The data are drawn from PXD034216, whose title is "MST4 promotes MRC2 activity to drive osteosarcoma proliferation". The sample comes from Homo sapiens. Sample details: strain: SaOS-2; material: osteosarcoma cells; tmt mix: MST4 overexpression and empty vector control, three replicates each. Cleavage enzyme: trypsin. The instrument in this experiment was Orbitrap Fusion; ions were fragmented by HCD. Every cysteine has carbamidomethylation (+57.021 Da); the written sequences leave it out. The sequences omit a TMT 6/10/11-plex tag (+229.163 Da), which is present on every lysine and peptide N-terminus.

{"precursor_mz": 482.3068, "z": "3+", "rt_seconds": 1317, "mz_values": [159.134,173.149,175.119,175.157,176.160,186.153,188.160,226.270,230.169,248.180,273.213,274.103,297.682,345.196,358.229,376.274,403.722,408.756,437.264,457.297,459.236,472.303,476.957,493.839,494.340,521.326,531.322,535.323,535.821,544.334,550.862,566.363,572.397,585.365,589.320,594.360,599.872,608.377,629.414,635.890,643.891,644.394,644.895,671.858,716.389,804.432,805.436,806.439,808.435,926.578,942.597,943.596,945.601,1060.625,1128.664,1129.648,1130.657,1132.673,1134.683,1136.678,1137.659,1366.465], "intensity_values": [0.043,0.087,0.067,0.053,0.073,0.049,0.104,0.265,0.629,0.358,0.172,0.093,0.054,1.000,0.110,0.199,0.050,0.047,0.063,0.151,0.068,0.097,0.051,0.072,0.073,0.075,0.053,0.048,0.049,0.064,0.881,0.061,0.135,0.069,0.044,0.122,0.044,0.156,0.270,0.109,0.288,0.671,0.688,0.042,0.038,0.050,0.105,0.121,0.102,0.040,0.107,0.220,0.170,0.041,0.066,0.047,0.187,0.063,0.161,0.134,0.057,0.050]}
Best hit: N[+0.9840]NKGPVK
Match confidence: high
Modified residues: deamidation on N1 | Molecular formula: C56[13C]12H116N13[15N]3O17 | Theoretical neutral mass: 1443.9018 Da | Share of listed intensity explained: 37% | Bonds covered: 5 of 6 | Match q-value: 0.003 | Source protein: Protein disulfide-isomerase A4 (PDIA4, P13667) | Residues: 522-528 | Order not shown by the fragments: P5-V6
Identified fragments:
tag ion: 230.169
b1: 345.196
y1: 376.274
b3++: 408.756
b4++: 437.264
b2: 459.236
y5++: 493.839
y5++ isotope: 494.340
b6++: 535.323
b6++ isotope: 535.821
y6++: 550.862
y3: 572.397
y4: 629.414